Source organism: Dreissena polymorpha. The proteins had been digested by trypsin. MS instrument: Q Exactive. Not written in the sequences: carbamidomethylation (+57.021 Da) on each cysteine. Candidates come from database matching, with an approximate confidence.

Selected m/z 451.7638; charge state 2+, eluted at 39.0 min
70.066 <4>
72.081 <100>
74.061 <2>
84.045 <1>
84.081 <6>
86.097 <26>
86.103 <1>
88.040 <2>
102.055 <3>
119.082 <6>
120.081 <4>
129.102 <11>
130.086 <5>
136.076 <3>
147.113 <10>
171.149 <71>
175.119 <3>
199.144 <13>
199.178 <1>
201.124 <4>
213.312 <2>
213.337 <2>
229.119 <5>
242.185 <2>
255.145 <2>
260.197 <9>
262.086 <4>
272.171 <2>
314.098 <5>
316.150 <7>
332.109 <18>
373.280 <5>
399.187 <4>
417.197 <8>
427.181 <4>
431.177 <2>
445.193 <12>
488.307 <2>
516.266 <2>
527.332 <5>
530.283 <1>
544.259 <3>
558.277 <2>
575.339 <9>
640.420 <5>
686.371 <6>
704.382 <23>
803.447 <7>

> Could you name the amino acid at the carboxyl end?
K = lysine.

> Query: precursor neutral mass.
901.513 Da, where the mass equals 2 times (m/z − 1.00728).

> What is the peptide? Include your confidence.
  VVESDLIK [99%]

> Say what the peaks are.
* 147.113 = y1 +K
* 260.197 = y2 +I
* 373.280 = y3 +L
* 488.307 = y4 +D
* 575.339 = y5 +S
* 704.382 = y6 +E
* 803.447 = y7 +V
* 199.144 = b2 +VV
* 129.102 = y1-H2O
* 130.086 = y1-NH3
* 242.185 = y2-H2O
* 686.371 = y6-H2O
* 171.149 = a2
* 201.124 = int VE-CO
* 229.119 = int VE
* 314.098 = int ESD-H2O
* 316.150 = int VES
* 332.109 = int ESD
* 431.177 = int VESD
* 445.193 = int ESDL
* 72.081 = imm. V
* 84.045 = imm. E-H2O
* 84.081 = imm. K-NH3
* 86.097 = imm. L/I
* 88.040 = imm. D
* 102.055 = imm. E

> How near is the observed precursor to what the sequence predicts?
Calculated m/z 451.7633 implies an error of +1.1 ppm.

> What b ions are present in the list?
b2.

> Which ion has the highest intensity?
m/z 72.081 is identified as imm. V, representing the immonium ion of valine.